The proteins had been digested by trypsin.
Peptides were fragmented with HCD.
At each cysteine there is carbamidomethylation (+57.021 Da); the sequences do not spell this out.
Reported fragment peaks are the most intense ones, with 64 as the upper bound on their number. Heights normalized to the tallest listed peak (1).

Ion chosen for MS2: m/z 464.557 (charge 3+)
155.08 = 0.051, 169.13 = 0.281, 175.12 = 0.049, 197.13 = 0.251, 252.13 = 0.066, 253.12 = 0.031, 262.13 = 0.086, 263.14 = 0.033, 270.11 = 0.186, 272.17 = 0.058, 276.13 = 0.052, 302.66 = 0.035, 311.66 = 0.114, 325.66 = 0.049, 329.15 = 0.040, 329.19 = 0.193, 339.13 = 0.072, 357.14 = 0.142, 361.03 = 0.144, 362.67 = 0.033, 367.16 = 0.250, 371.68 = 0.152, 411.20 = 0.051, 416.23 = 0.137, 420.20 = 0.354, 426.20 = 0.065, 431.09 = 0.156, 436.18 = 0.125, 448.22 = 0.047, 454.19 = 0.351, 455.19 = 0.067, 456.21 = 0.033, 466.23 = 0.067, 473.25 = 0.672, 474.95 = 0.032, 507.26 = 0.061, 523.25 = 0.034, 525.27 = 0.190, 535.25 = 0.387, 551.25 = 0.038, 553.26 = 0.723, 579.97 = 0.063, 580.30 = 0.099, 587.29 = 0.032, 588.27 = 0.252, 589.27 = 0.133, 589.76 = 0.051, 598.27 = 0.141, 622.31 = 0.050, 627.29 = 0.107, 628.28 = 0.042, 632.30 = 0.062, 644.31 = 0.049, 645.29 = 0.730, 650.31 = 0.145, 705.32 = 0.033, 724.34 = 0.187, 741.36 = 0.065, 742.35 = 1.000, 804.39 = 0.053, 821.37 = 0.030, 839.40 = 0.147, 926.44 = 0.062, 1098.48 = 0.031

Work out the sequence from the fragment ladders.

The precursor, m/z 464.557 with charge state 3+, has neutral mass 1390.649 Da.

y ions read from the C-terminal end; the starting point is water plus a proton (19.018):
y1 175.12: +156.10 = R
y2 272.17: +97.05 = P
y3 329.19: +57.02 = G
y4 416.23: +87.04 = S
y5 473.25: +57.02 = G
y6 588.27: +115.02 = maybe D
y7 645.29: +57.02 = G
y8 742.35: +97.06 = P
y9 839.40: +97.05 = P
y10 926.44: +87.04 = S
y12 1098.48: +172.04 = perhaps D + G (order unknown)
From the final y ion to the full peptide (MH+): 293.18 = perhaps H + R (order unknown)

Start at 1.007 (a proton) and follow the b series from the N-terminus:
b2 197.13: +196.12 = perhaps P + V (order unknown)
b? 466.23: +269.10 = residues not identified by this step
b? 553.26: +87.03 = S
b? 650.31: +97.05 = P
b? 804.39: +154.08 = perhaps G + P (order unknown)

Given the precursor mass, the b ion at 197.13 and the y ion at 1098.48 break bonds that are 97.05 apart: P

Combined: {196.12}P{172.04}SPPG{115.02}GSGPR. These steps give only the mass of each gap.

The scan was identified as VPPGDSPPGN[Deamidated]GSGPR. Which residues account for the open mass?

VP accounts for the 196.12 gap (calc. 196.121).
GD accounts for the 172.04 gap (calc. 172.048).
N[Deamidated] accounts for the 115.02 gap (calc. 115.027).
The peptide's calculated mass is 1390.648 Da.

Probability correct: 98%
Assignments:
742.35: y8
645.29: y7
553.26: b6
473.25: y5
535.25: b6-H2O
420.20: y9^2+
454.19: int. PPGDS
169.13: a2
588.27: y6
197.13: b2
367.16: int. PPGD
329.19: y3
525.27: a6
724.34: y8-H2O
270.11: int. PGD
371.68: y8^2+
839.40: y9
650.31: b7
357.14: int. PGDS
598.27: y13^2+
416.23: y4
589.27: y13-H2O^2+
627.29: y7-H2O
466.23: b5
252.13: int. PPG
632.30: b7-H2O
926.44: y10
272.17: y2
804.39: b9
411.20: y9-H2O^2+
589.76: y13-NH3^2+
155.08: int. PG
175.12: y1
448.22: b5-H2O
551.25: int. PPGDSP
362.67: y8-H2O^2+
1098.48: y12